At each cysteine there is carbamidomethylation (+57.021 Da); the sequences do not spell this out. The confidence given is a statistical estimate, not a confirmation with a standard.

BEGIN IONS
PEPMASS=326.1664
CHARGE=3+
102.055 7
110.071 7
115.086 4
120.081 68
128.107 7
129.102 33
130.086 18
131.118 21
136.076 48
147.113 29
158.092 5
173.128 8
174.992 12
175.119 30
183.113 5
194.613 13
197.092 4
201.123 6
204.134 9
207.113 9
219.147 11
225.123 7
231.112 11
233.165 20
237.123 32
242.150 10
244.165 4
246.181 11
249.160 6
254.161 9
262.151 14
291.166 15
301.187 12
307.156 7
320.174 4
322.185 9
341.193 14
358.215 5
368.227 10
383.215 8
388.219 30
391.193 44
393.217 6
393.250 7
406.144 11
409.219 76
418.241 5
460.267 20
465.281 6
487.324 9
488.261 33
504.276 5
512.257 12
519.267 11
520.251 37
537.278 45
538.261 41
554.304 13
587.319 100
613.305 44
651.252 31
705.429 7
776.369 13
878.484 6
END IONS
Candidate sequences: {"VTYTEHAR": "highly likely, 90%"}
Elemental formula: C42H65N13O14 | Theoretical neutral mass: 975.4774 Da | Error: -0.0 ppm | Share of listed intensity explained: 17% | Measured neutral mass: 975.477 Da | Peptide ends: one end was not made by the enzyme | Order not shown by the fragments: V1-T2, H6-A7
Fragment ions: 136.076 -> immonium Y | 613.305 -> y5 | 175.119 -> y1 | 776.369 -> y6 | 512.257 -> y4 | 383.215 -> y3 | 173.128 -> a2 | 307.156 -> y5++ | 102.055 -> immonium E | 110.071 -> immonium H | 201.123 -> b2 | 158.092 -> y1-NH3 | 183.113 -> b2-H2O

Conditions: Species: Nicotiana benthamiana. Proteins were cut into peptides with trypsin. The software merged each recognised isotope cluster into one peak at charge 1.